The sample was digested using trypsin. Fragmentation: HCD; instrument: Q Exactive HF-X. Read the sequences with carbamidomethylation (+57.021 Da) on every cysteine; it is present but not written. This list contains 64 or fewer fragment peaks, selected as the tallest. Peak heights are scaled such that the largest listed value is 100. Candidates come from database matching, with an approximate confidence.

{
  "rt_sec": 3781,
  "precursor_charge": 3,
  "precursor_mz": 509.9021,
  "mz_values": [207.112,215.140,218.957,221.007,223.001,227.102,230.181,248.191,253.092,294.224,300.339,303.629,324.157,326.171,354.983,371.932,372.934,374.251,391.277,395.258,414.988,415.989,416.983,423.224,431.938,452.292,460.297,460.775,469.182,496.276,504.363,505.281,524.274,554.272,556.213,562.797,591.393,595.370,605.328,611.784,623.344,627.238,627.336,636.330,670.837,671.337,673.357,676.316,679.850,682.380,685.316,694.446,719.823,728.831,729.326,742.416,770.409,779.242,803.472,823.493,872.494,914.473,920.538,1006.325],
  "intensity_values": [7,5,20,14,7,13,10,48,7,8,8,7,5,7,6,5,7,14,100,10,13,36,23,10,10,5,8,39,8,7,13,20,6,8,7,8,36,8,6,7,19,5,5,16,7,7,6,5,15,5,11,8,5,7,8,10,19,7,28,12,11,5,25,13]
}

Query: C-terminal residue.
Arginine (R)

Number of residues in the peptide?
The peptide has 13 residues.

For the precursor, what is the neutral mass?
Mass (neutral) 1526.684 Da, computed as (m/z − 1.00728) × 3.

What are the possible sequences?
#1 ASFDHS[+79.9663]PDSLPLR[+6.0201]: 99%

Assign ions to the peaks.
294.224 = y2 +LR[+6.0201], 391.277 = y3 +P, 504.363 = y4 +L, 591.393 = y5 +S, 803.472 = y7 +PD, 554.272 = y9++ +HS[+79.9663], 611.784 = y10++ +D, 685.316 = y11++ +F, 728.831 = y12++ +S, 374.251 = y3-NH3, 872.494 = y8-H3PO4, 505.281 = y9-H3PO4++, 562.797 = y10-H3PO4++, 636.330 = y11-H3PO4++, 676.316 = y11-H2O++, 679.850 = y12-H3PO4++, 719.823 = y12-H2O++, 1006.325 = b9-H2O, 623.344 = int(PDSLPL), 729.326 = y12++ M+1

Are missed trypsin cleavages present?
Zero missed sites.

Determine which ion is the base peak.
m/z 391.277 is labelled y3, which refers to the last 3 residues (PLR), charge 1+.

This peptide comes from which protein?
Lysine-specific histone demethylase 2 (KDM1B, Q8NB78), residues 12 to 24.